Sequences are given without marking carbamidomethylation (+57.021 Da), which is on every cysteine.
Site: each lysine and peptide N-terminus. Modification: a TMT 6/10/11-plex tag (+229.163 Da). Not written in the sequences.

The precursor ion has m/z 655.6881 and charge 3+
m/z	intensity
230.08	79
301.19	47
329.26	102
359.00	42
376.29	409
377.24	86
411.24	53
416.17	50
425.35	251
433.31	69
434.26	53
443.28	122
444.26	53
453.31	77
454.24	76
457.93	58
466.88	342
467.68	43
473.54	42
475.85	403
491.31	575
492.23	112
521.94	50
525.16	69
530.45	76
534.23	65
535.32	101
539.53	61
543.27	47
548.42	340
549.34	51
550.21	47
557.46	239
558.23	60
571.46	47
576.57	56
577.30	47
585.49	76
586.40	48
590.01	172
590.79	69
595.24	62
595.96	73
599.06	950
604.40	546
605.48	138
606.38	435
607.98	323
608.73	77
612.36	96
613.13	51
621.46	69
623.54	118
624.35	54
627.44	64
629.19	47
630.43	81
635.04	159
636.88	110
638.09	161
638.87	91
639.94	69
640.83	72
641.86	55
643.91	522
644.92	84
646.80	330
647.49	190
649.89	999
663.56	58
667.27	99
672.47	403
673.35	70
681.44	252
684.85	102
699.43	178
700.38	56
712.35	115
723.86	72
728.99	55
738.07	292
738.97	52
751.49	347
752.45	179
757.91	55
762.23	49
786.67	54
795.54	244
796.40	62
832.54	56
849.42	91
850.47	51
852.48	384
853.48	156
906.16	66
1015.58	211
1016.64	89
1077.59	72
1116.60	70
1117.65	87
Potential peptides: {"VNPN(+0.98)GHTYTFIDK": "strong, 90%"}
Elemental formula: C84[13C]8H139N19[15N]2O26; Calculated monoisotopic mass: 1964.0409 Da; Precursor mass error: +0.8 ppm; Matched intensity: 52%; Bond coverage: 10 of 12; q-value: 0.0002; Source protein: Melanoma-associated antigen B2 (MAGEB2, O15479); Position in protein: 171-183; Order taken from the database: P3-G5
Ions assigned: {"b1": 329.26, "y1": 376.29, "y1+i": 377.24, "b6^2 or b2-H2O": 425.35, "b2": 443.28, "b7-H2O^2": 466.88, "b7^2": 475.85, "y2": 491.31, "y2+i": 492.23, "b8-H2O^2": 548.42, "b8^2": 557.46, "y3": 604.40, "y3+i": 605.48, "b9^2": 607.98, "prec-H2O^3": 649.89, "b10-H2O^2": 672.47, "b10^2": 681.44, "b5": 712.35, "b11^2": 738.07, "y4": 751.49, "y4+i": 752.45, "b12^2": 795.54, "b6": 849.42, "b6+i": 850.47, "y5": 852.48, "y5+i": 853.48, "y6": 1015.58, "y6+i": 1016.64, "y7": 1116.60}

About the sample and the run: Material from Homo sapiens was analysed. The study used BioID2 proximity labeling in intact cells to find proteins that selectively interact with the GTP-bound (active) form of Gαi1. Biotinylated proteins from cells expressing BioID2-tagged Gαi1 constructs, including a constitutively active mutant, were compared by TMT 10-plex quantitative proteomics. All conditions are multiplexed in one pooled, fractionated sample. Protein cleavage by trypsin. For these measurements the instrument was Orbitrap Fusion and fragmentation was done by CID. Fragment masses are of low resolution, good to about 0.5 m/z.